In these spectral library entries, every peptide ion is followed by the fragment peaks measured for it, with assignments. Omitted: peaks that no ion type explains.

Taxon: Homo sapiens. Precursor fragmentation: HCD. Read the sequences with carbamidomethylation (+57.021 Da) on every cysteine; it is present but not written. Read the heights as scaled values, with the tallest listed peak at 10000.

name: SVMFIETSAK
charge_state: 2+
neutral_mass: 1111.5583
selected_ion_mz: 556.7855
    Peak m/z       Height   annotation
     120.081         2502        imm F
     129.102         2727     y(1)-H2O
     147.113         1970         y(1)
     159.112        10000         a(2)
     187.107         5439         b(2)
     201.123          825     y(2)-NH3
     215.139         2231 IE-CO internal
     218.149          551         y(2)
     243.133         1129  IE internal
     251.121         3560 MF-CO internal
     279.116          783  MF internal
     305.181          781         y(3)
     318.147          975         b(3)
     406.229         2456         y(4)
     517.261          638     y(5)-H2O
     535.271         2382         y(5)
     648.355         7319         y(6)
     795.426         7881         y(7)
     926.465         6753         y(8)
Estimated probability: 0.99

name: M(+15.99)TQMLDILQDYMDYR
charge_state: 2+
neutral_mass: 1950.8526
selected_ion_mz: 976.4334
    Peak m/z       Height   annotation
     136.076          728        imm Y
     175.119         1187         y(1)
     185.093          515   b(2)-CH4SO
     201.123          379 LD-CO internal
     221.096          750         a(2)
     229.118          435  LD internal
     230.113          539  TQ internal
     231.081          595     b(2)-H2O
     249.091         3125         b(2)
     260.107          570  QM internal
     313.151          842   b(3)-CH4SO
     321.158          648     y(2)-NH3
     338.183        10000         y(2)
     359.139         1276     b(3)-H2O
     360.161          428 MLD internal
     361.155          593 TQM internal
     373.191          385 QML internal
     377.150         6528         b(3)
     444.189          612   b(4)-CH4SO
     453.210         1443         y(3)
     480.195          403         a(4)
     488.217          467 QMLD internal
     490.179          732     b(4)-H2O
     508.190         3079         b(4)
     557.277          356   b(5)-CH4SO
     584.253         1071         y(4)
     593.282          374         a(5)
     603.264          614     b(5)-H2O
     621.274          739         b(5)
     736.300         1398         b(6)
     747.314         4595         y(5)
     785.384          365   b(7)-CH4SO
     831.378          346     b(7)-H2O
     849.387          580         b(7)
     862.341         3164         y(6)
     972.383          621     y(7)-H2O
     973.376         1191     y(7)-NH3
     990.399         4097         y(7)
    1103.485         6938         y(8)
    1216.571         3193         y(9)
    1331.597         5532        y(10)
    1444.682         3313        y(11)
    1575.724         2365        y(12)
Estimated probability: 0.99